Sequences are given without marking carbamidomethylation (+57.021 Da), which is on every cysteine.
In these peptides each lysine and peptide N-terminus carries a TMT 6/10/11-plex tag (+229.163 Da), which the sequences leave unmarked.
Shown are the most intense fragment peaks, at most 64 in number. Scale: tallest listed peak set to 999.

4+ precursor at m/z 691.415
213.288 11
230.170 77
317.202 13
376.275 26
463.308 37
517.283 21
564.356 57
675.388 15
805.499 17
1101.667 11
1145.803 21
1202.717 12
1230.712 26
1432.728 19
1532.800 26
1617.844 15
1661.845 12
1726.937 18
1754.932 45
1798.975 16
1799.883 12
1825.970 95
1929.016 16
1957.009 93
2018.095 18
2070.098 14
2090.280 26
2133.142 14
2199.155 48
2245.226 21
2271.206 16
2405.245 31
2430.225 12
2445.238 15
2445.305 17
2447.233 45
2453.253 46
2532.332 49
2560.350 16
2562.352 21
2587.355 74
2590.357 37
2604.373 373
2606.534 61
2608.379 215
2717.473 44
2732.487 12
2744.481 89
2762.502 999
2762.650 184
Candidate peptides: {"SLQDQGSKAEDSVLLKK": 0.90}
Molecular formula: C110[13C]16H216N26[15N]4O37; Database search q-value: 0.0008; From protein: Protein Hook homolog 3 (HOOK3, Q86VS8); Protein's organism: Homo sapiens; Observed mass: 2761.631 Da; Stretches of unproven order: L2-D4, Q5-D11, S12-K16
Fragment matches: whole tag (230.170), b1+ (317.202), y1+ (376.275), y6+ (1145.803), b11+ (1617.844), y13+ (2090.280), precursor+ (2762.650)

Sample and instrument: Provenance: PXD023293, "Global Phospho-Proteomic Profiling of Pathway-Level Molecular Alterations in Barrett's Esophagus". The analysed material came from Homo sapiens. Conditions of this sample: material: esophageal biopsy; multiplexed: Barrett's esophagus, paired adjacent normal and non-Barrett's control biopsies. Protein digestion was performed with trypsin. What were the spectra measured on? Q Exactive HF-X. These are deconvoluted peaks, so an ion of higher charge, the precursor included, can appear at its 1+ m/z.